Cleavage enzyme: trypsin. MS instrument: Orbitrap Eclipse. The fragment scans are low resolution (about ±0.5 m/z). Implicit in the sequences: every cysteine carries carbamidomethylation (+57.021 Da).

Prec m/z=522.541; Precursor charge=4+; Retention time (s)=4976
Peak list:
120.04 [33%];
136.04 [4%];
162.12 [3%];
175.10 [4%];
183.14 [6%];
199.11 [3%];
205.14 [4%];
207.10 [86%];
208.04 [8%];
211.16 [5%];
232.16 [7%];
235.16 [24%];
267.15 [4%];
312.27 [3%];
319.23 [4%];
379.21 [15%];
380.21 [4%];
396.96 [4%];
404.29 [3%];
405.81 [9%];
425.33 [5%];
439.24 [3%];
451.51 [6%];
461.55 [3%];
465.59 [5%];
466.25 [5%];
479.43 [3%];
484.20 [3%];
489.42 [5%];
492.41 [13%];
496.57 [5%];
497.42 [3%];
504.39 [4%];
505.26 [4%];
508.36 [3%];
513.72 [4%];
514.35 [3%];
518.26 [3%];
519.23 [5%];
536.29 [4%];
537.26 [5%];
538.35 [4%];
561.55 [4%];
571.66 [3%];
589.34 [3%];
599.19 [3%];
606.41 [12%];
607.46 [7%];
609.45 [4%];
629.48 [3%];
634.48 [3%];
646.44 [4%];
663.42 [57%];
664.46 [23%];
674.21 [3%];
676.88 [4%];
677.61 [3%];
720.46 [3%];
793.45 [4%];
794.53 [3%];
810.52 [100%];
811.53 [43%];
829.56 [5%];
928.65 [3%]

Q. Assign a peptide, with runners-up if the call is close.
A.
1. HAQLSPTPLVDVGYALLHR (confidence 0.99)

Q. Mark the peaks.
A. 175.10 y1; 312.27 y2; 425.33 y3; 609.45 y5; 829.56 y7; 928.65 y8; 537.26 b5; 634.48 b6; 810.52 y15-H2O^2+; 319.23 b3-H2O; 606.41 a6; 136.04 immonium Y